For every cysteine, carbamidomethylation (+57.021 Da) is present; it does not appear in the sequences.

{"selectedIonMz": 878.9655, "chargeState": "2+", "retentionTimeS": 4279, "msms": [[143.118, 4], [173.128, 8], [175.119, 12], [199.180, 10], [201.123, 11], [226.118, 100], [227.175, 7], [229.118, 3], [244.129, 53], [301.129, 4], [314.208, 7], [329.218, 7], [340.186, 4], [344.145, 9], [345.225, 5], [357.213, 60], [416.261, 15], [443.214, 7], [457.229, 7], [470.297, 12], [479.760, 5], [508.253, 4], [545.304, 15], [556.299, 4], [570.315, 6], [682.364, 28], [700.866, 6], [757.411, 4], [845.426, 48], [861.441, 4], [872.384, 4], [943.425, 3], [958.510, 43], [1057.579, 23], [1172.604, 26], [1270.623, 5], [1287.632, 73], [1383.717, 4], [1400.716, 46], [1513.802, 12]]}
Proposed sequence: (carb)-SLLIDDVIYHEAAVR
Assignment confidence: confident
Next best: none
Elemental formula: C78H125N21O25; Precursor mass error: +0.5 ppm; Intensity explained: 92%; Bond coverage: 12 of 14; Organism: Homo sapiens
Peak identities: 226.118 is b2-18; 1287.632 is y11; 357.213 is b3; 244.129 is b2; 845.426 is y7; 1400.716 is y12; 958.510 is y8; 682.364 is y6; 1172.604 is y10; 1057.579 is y9; 416.261 is y4; 545.304 is y5; 470.297 is b4; 1513.802 is y13; 175.119 is y1; 201.123 is ID-28 internal; 199.180 is LL-28 internal; 344.145 is IDD internal; 457.229 is LIDD internal; 329.218 is a3; 443.214 is IDDV internal; 227.175 is LL internal; 700.866 is y12^2; 479.760 is y8^2; 345.225 is y3; 301.129 is YH internal; 757.411 is y13^2; 229.118 is ID internal

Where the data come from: Species of origin: Homo sapiens. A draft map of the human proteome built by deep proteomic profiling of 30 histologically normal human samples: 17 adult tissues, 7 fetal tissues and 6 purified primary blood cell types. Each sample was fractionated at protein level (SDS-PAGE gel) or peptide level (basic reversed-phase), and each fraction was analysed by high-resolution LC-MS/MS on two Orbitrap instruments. Recorded for this sample: clinical group: histologically normal; time: adult; material: monocytes; extract: basic reversed-phase peptide fractionation; method: basic reversed-phase fractionation, LTQ Orbitrap Elite; fraction: 13. The fragmentation method was HCD.